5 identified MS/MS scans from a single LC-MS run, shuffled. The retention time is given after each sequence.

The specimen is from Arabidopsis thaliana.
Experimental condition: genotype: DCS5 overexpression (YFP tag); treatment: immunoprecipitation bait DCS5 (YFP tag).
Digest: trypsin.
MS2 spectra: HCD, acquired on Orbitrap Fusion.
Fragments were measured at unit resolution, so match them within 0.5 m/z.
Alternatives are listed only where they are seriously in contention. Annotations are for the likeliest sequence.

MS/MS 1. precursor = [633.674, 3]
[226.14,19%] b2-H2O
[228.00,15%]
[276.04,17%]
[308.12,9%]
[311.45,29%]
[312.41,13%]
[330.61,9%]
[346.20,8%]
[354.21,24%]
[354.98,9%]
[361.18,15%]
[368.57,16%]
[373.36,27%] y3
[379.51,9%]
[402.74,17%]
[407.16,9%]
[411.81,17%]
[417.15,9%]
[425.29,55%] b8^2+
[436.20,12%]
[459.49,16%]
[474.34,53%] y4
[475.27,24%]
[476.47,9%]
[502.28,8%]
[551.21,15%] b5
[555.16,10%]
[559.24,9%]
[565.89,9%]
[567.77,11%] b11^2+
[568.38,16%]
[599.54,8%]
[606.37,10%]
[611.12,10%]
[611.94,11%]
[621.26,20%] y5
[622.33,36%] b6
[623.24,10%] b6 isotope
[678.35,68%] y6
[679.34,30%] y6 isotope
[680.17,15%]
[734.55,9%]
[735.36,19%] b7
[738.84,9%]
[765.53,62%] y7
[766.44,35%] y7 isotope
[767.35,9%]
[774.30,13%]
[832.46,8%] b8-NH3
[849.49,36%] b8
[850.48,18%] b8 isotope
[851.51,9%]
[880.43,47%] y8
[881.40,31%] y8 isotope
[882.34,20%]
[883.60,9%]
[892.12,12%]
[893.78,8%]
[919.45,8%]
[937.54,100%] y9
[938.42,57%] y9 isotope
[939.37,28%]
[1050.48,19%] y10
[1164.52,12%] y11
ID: DKGLHAINLGDSGFTVVR, 0.99
Retention time: 55.8 min

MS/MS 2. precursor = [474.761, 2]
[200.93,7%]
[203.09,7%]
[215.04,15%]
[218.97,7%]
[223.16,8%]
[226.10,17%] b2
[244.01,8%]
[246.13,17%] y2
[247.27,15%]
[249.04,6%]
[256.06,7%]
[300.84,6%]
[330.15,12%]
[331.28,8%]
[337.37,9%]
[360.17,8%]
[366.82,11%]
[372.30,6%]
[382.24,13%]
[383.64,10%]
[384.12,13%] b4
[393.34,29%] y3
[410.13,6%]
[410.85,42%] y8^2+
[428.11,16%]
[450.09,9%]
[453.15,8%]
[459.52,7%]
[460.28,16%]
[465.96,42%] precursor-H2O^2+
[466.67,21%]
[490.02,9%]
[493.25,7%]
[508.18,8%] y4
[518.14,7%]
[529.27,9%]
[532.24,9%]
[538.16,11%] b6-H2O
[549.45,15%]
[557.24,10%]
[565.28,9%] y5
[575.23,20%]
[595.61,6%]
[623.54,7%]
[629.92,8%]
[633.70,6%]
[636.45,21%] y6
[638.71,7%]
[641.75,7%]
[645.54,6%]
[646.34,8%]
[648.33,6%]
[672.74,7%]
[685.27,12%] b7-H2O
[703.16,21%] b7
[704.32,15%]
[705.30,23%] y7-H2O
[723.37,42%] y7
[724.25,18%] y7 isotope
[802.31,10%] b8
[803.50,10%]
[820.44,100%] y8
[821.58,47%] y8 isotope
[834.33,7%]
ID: KPSAGDFVK, 0.99
Retention time: 26.0 min

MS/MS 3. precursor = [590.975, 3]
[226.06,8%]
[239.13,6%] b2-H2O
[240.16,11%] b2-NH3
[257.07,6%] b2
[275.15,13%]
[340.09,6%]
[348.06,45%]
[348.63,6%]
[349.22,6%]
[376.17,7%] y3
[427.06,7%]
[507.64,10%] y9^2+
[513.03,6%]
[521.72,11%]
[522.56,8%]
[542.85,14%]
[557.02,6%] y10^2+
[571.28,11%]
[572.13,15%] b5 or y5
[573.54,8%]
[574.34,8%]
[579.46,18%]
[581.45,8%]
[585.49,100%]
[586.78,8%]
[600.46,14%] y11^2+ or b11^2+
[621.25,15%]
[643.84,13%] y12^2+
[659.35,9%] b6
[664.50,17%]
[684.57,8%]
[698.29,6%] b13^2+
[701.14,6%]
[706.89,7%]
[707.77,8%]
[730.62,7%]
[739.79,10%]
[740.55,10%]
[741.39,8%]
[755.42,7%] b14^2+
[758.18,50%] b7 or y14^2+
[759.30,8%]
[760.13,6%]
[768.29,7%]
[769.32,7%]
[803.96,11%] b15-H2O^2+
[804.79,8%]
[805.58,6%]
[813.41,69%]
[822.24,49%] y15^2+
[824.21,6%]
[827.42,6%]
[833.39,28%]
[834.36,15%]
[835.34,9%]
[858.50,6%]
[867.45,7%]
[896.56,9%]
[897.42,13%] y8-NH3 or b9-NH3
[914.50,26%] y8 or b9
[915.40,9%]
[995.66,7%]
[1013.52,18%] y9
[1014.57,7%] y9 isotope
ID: KQNNSSVVGERPVNDK, 0.99
Retention time: 20.6 min

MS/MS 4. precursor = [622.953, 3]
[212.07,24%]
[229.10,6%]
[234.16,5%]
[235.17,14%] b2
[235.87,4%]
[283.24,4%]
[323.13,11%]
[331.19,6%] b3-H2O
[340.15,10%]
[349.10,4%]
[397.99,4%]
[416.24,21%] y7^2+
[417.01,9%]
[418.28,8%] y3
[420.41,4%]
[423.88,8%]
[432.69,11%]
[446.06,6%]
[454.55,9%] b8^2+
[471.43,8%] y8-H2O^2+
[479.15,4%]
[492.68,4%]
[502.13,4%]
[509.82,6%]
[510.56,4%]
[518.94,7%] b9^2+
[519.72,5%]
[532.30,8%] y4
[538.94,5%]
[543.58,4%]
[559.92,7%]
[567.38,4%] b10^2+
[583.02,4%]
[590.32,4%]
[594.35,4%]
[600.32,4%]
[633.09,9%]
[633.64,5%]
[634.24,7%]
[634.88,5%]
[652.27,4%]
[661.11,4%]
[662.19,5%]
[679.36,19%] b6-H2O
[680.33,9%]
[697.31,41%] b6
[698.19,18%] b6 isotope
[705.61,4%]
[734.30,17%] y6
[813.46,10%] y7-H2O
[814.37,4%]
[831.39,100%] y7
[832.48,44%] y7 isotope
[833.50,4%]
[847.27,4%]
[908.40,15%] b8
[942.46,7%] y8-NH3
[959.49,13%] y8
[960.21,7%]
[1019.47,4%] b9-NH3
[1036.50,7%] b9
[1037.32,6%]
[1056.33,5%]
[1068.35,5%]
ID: HPNFSNPNQPTTNNER, 0.99
Retention time: 26.0 min

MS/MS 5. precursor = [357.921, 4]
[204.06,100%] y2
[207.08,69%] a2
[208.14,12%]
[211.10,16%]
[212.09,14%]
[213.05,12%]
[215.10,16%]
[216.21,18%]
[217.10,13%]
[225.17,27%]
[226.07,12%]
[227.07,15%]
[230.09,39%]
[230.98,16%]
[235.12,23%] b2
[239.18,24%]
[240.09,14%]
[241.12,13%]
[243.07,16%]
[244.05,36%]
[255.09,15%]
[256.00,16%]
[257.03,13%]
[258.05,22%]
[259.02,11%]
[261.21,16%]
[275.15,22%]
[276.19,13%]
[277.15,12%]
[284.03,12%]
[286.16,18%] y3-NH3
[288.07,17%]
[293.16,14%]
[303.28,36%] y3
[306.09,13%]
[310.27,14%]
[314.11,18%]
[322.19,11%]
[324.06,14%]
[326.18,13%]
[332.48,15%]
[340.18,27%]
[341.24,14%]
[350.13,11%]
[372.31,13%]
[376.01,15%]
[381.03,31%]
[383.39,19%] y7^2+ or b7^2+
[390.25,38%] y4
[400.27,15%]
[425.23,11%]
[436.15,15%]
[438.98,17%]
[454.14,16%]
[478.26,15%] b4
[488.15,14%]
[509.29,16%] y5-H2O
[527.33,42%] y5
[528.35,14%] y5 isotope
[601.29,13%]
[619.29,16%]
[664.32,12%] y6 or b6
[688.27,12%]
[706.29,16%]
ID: YAWGGETHHSVGK, 0.99
Retention time: 26.6 min